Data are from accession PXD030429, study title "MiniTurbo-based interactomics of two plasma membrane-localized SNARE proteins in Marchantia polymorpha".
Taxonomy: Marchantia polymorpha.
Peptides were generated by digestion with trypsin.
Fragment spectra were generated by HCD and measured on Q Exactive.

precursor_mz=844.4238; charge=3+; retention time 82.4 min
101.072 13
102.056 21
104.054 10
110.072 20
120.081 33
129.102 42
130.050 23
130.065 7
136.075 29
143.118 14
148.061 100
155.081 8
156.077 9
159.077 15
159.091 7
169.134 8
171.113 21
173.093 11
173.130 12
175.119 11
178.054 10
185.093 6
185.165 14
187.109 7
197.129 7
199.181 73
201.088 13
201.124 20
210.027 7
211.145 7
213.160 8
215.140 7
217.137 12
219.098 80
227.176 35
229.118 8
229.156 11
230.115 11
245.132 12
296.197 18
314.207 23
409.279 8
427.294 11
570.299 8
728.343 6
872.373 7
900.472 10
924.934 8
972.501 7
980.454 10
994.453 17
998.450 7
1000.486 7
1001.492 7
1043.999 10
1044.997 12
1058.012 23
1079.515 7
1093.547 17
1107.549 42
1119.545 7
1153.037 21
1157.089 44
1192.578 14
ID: ILSLLFTHC[Carbamidomethyl]ESEEEGVRNVVAE (90%)
Mods: carbamidomethylation on C9 | Calculated monoisotopic mass: 2530.2374 Da | Mass error: +4.8 ppm | Intensity explained: 62% | Bond coverage: 9 of 21 | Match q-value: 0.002
Explained peaks:
  102.056 E immonium
  110.072 H immonium
  120.081 F immonium
  130.050 y1-H2O
  143.118 int(VA-CO)
  148.061 y1
  171.113 int(VA)
  173.130 int(LS-CO)
  199.181 a2
  201.088 y2-H2O
  201.124 int(LS)
  219.098 y2
  227.176 b2
  296.197 b3-H2O
  314.207 b3
  409.279 b4-H2O
  427.294 b4
  872.373 y15++
  972.501 y9
  1043.999 y18-H2O++
  1058.012 b18++
  1107.549 b19++
  1153.037 y20++
  1157.089 b20++
  1192.578 b21++